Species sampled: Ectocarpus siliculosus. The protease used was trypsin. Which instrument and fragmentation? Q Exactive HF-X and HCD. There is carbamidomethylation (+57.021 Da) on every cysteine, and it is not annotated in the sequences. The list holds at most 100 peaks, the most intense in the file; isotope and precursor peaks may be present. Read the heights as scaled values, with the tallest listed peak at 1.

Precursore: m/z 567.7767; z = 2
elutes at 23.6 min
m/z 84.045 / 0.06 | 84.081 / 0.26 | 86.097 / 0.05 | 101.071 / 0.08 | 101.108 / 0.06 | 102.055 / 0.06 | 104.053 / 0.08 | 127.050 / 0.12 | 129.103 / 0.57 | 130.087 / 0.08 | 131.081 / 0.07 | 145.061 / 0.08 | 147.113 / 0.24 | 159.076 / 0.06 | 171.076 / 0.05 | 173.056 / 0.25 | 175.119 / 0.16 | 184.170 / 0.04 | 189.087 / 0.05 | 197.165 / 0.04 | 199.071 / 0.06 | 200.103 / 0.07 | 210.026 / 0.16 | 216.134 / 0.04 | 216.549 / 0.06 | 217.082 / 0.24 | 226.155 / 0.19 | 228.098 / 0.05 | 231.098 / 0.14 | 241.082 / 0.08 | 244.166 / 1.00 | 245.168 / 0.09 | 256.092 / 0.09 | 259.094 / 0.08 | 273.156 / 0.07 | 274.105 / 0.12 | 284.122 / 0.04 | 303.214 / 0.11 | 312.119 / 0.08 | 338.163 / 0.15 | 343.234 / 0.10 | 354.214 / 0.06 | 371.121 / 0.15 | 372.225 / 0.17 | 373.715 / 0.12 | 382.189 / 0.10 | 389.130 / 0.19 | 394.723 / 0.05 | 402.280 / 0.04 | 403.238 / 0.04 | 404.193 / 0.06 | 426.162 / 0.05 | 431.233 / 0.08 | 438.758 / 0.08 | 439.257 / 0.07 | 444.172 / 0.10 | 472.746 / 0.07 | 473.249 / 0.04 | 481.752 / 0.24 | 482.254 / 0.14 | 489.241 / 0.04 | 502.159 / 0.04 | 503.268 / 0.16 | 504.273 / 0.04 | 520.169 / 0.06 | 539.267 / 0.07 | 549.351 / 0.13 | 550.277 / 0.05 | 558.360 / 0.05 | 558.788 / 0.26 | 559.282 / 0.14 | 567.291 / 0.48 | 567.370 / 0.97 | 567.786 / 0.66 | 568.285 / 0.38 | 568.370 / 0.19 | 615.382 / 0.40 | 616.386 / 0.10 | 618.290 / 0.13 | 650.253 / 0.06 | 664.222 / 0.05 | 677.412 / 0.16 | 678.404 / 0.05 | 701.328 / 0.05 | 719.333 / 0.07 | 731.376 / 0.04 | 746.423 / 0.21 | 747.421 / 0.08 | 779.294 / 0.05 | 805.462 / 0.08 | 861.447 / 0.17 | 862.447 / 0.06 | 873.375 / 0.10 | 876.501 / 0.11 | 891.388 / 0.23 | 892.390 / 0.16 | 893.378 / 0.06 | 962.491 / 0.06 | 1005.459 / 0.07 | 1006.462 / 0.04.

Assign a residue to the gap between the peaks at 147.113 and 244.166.
Subtraction gives 97.053, which matches the residue mass of proline (P) (97.053).

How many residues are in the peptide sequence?
A total of 11 residues.

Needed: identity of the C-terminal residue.
Lysine, K.

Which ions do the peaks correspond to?
y1 147.113, y2 244.166, y3 343.234, y5 558.360, y6 615.382, y7 746.423, y7++ 373.715, y8 861.447, y8++ 431.233, y9 962.491, y9++ 481.752, y10++ 539.267, b2 173.056, b3 274.105, b4 389.130, b5 520.169, b7 664.222, b9 891.388, y1-H2O 129.103, y1-NH3 130.087, y2-H2O 226.155, y9-H2O++ 472.746, b3-H2O 256.092, b4-H2O 371.121, b5-H2O 502.159, b9-H2O 873.375, a2 145.061, int(DT-CO) 189.087, int(DT-H2O) 199.071, int(SK) 216.134, int(DT) 217.082, int(GSK) 273.156, int(GSKV) 372.225, int(MGSK) 404.193, imm(K-NH3) 84.081, imm(K) 101.108, imm(M) 104.053, y2 isotope 245.168, y9-H2O++ isotope 473.249, y9++ isotope 482.254, y6 isotope 616.386, y7 isotope 747.421, y8 isotope 862.447, b9 isotope 892.390

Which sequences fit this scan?
* GDTDMGSKVPK, firm
Probably co-isolated: EEAQQFVRK (2+), giving b2 259.094, y2 303.214, y3 402.280, y4 549.351, y5 677.412, y6 805.462, y7 876.501